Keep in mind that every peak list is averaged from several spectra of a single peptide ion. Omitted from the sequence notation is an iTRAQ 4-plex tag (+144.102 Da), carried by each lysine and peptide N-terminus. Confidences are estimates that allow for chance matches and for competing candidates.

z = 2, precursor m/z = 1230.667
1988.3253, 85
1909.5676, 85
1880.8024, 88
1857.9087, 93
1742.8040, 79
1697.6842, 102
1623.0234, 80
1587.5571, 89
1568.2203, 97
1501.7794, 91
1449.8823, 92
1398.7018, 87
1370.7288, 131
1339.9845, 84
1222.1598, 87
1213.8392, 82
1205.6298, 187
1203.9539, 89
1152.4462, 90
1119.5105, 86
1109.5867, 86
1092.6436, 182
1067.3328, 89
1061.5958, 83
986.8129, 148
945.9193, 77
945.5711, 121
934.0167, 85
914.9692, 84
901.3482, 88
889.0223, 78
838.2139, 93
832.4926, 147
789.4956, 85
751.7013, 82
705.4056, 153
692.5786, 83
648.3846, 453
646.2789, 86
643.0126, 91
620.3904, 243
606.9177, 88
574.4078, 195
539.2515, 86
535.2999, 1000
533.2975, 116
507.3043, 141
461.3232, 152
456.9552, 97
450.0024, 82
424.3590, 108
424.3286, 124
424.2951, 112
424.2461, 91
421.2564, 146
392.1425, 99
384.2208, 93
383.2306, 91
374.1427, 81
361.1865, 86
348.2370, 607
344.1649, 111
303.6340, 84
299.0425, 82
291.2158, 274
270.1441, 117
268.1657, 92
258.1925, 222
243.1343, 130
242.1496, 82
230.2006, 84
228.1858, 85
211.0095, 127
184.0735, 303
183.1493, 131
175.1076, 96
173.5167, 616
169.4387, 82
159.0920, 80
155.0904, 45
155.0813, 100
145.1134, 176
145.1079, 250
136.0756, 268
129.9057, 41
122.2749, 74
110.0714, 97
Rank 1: IYNIGGNTIDYFLEELLGK
Reliability: high, 99%
Mods: only the fixed ones; Share of listed intensity explained: 43%; Residues the ladder does not order: G6-I9
What each peak is: Y immonium 136.0756, tag ion 145.1079, a1 230.2006, b1 258.1925, y1 291.2158, y2 348.2370, b2 421.2564, y3 461.3232, a3 507.3043, b3 535.2999, internal-IDYF 539.2515, y4 574.4078, a4 620.3904, b4 648.3846, b5 705.4056, y6 832.4926, y7 945.5711, y8 1092.6436, b10 1205.6298, parent-NH3^2+ 1222.1598, y10 1370.7288

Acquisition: Taxon: Plasmodium falciparum. The data were collected using HCD fragmentation.